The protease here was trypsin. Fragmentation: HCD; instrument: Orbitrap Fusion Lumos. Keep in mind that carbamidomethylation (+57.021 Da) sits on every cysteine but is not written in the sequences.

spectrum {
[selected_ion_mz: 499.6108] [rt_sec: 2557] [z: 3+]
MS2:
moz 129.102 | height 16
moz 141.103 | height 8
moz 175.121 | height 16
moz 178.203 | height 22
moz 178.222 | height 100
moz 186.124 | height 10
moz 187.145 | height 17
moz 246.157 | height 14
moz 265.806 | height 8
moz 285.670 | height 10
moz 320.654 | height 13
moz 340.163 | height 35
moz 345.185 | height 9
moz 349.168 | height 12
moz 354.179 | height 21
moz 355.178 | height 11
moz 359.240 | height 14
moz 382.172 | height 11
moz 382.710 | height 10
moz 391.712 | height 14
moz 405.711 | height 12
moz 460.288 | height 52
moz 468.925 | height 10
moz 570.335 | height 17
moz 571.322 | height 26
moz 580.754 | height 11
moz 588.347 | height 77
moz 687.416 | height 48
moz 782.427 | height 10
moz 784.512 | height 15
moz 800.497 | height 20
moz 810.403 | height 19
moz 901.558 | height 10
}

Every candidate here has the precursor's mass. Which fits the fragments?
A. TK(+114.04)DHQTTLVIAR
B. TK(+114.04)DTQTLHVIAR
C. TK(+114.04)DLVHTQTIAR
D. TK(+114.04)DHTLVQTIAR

TK(+114.04)DHTLVQTIAR, candidate D.

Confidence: 99%
Fragment ions: {"588.347": "y5", "460.288": "y4", "687.416": "y6", "340.163": "b5-H2O++", "571.322": "y5-NH3", "800.497": "y7", "810.403": "b6", "570.335": "y5-H2O", "175.121": "y1", "359.240": "y3", "246.157": "y2", "405.711": "b6++", "349.168": "b5++", "901.558": "y8", "285.670": "y5-H2O++"}